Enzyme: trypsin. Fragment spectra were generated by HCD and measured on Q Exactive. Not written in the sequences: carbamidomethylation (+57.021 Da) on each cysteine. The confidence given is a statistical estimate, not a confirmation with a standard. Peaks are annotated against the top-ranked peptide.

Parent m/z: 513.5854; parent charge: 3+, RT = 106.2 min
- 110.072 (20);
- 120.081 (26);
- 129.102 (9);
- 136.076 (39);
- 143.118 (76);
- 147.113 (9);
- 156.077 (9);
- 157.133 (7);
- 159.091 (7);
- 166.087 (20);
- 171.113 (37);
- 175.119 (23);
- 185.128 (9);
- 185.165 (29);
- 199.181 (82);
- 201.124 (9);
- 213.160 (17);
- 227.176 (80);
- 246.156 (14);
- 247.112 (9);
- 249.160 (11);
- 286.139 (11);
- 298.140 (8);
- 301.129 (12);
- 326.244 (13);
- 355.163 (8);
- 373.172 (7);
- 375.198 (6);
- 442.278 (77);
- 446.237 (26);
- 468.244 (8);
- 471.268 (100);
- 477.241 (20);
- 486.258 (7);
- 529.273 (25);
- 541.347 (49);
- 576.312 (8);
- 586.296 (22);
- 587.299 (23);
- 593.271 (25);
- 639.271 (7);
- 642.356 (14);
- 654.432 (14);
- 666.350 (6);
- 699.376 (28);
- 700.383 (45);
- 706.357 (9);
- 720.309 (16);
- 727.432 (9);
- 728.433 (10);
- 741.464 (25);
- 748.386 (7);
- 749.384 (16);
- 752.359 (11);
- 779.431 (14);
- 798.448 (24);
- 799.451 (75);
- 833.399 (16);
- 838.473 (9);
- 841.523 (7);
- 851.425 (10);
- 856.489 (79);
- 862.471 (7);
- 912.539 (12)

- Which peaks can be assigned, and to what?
  * 175.119 = y1
* 246.156 = y2
* 375.198 = y3
* 446.237 = y4
* 593.271 = y5
* 706.357 = y6
* 301.129 = b2
* 720.309 = b6
* 833.399 = b7
* 529.273 = y5-CH4SO
* 642.356 = y6-CH4SO
* 110.072 = imm H
* 120.081 = imm F
* 136.076 = imm Y

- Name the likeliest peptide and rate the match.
  YHFNTGLLM[+15.9949]AEAR
Chance of being right: 99%

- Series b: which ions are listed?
  b2, b6 and b7.